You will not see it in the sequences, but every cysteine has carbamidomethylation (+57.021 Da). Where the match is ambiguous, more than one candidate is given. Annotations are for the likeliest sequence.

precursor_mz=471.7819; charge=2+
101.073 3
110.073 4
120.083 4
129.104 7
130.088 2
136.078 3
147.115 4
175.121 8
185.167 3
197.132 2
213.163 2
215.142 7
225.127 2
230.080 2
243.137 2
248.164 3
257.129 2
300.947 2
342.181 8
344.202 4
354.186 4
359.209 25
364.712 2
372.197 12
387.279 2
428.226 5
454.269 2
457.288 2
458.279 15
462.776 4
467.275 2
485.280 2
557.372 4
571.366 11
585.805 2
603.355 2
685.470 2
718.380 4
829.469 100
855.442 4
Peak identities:
y1	175.121
y3	359.209
y4	458.279
y5	571.366
y7	829.469
b2	225.127
b3	372.197
b4	485.280
y3-NH3	342.181
b3-H2O	354.186
b4-H2O	467.275
a2	197.132
a3	344.202
a4	457.288
prec-H2O^2	462.776
int LV-CO	185.167
int LV	213.163
immonium F	120.083
Putative IDs:
  LQ[Ammonia-loss]FLVPSR, 70%
  other, 30%
Precursor neutral mass: 941.549 Da

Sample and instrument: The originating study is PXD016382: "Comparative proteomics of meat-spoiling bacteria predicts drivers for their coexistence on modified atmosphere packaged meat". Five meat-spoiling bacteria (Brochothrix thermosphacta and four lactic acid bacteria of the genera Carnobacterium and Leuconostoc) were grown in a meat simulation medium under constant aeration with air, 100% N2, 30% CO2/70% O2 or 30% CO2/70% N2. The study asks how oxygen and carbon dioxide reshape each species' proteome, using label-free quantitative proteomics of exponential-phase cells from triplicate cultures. The proteins underwent trypsin digestion. The measurements used Q Exactive HF-X as the mass spectrometer and HCD for fragmentation.